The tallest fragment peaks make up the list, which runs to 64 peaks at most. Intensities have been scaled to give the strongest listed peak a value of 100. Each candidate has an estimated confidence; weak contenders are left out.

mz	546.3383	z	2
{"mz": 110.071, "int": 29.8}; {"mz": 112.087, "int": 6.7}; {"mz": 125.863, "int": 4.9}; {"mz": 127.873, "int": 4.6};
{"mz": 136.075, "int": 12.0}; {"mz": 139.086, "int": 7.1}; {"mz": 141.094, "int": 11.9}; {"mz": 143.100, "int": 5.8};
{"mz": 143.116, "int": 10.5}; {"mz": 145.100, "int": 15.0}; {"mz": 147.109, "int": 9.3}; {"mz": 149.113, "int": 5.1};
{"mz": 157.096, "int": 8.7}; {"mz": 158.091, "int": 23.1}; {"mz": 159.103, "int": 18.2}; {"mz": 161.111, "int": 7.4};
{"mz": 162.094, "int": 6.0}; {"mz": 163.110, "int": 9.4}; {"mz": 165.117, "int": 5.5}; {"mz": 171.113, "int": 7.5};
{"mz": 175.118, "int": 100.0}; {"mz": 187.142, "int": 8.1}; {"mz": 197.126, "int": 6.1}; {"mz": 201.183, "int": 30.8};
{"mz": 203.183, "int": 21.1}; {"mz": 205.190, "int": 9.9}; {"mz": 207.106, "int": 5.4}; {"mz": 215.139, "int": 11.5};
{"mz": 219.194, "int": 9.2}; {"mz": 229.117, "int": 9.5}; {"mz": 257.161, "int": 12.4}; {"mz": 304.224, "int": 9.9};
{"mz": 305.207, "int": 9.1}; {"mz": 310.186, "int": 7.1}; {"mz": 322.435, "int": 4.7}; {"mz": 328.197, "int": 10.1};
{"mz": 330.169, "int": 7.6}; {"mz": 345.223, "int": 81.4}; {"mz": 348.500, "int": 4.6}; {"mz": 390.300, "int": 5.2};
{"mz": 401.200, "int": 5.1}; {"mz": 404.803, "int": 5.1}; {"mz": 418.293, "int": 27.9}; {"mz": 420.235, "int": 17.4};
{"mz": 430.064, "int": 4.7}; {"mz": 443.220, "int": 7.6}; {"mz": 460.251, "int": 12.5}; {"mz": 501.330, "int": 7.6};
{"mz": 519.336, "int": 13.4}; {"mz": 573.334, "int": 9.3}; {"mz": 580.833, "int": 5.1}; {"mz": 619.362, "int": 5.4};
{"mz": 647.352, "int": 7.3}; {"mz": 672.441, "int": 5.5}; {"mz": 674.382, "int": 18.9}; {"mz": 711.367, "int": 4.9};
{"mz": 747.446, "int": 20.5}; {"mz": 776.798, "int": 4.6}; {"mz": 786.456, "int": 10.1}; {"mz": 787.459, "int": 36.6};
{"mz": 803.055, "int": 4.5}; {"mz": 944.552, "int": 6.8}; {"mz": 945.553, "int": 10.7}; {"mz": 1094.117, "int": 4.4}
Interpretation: [+304.2054]-LTIDAVR (0.99)
PTMs: an iTRAQ 8-plex tag on the N-terminus
Formula: C41[13C]7H86N13[15N]O14
Calculated monoisotopic mass: 1090.6653 Da
Error: -3.0 ppm
Neutral mass: 1090.662 Da
Order not fixed by the main ion series: A5-V6
Explained peaks: 112.087 (R-17 immonium); 143.116 (int. AV-28); 158.091 (y1-17); 171.113 (int. AV); 175.118 (y1); 187.142 (int. TI-28); 197.126 (int. TI-18); 215.139 (int. TI); 229.117 (int. ID); 257.161 (y2-17); 305.207 (intact tag); 328.197 (y3-17); 330.169 (int. TID); 345.223 (y3); 390.300 (a1); 401.200 (int. TIDA); 418.293 (b1); 443.220 (y4-17); 460.251 (y4); 501.330 (b2-18); 519.336 (b2); 573.334 (y5); 674.382 (y6); 747.446 (b4)

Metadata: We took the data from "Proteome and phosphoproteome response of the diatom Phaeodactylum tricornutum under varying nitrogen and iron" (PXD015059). The sample was obtained from Phaeodactylum tricornutum. The sample: material: cells; fraction: fraction 2. The data come from LTQ Orbitrap Velos.